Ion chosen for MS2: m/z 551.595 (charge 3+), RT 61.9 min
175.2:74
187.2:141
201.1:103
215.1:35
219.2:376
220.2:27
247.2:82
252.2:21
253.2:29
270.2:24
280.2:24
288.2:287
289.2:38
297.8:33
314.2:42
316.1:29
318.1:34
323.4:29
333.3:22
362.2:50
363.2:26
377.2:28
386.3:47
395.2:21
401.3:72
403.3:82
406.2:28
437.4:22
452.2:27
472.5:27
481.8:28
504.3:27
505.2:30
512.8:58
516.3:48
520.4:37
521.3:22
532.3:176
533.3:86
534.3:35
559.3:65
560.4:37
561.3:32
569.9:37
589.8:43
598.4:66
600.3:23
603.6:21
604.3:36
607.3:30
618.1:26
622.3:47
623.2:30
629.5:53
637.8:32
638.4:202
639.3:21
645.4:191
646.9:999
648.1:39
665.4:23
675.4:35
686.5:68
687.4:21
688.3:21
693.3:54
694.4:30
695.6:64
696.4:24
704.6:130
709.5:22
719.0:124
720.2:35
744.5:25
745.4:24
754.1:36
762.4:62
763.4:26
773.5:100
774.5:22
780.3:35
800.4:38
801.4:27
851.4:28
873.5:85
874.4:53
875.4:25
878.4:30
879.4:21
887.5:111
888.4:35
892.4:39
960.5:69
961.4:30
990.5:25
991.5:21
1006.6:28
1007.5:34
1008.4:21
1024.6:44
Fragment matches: [(175.2, "y1 +R"), (288.2, "y2 +L"), (403.3, "y3 +D"), (532.3, "y4 +E"), (645.4, "y5 +L"), (873.5, "y6 +C[Nethylmaleimide]"), (960.5, "y7 +S"), (395.2, "b3 +EQH"), (452.2, "b4 +G"), (622.3, "b6 +VA"), (693.3, "b7 +A"), (780.3, "b8 +S"), (377.2, "b3-H2O"), (604.3, "b6-H2O"), (694.4, "b7 isotope"), (874.4, "y6 isotope"), (961.4, "y7 isotope")]
Call: EQHGVAASC[Nethylmaleimide]LEDLR
Certainty: 99%
Mods: N-ethylmaleimide on C9; Formula: C68H109N21O25S; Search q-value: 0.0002; Protein: DNA fragmentation factor subunit alpha (DFFA, O00273); Residues: 30-43; Order not shown by the fragments: E1-H3, V5-A6

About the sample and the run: Species listed for the study: Homo sapiens and Mus musculus. In situ TCA precipitation, lysis with NEM thiol blocking, acetone re-precipitation, in-gel trypsin digestion; C18 nanoLC 130-min gradient, Orbitrap Fusion Lumos with FAIMS (-40/-55/-70 V), DDA with HCD and ion-trap MS2. Sample conditions: extract: in-gel tryptic digest. The protein sample was treated with trypsin for digestion. Spectra were recorded on Orbitrap Fusion Lumos using HCD fragmentation. MS2 resolution: low (0.5 m/z tolerance).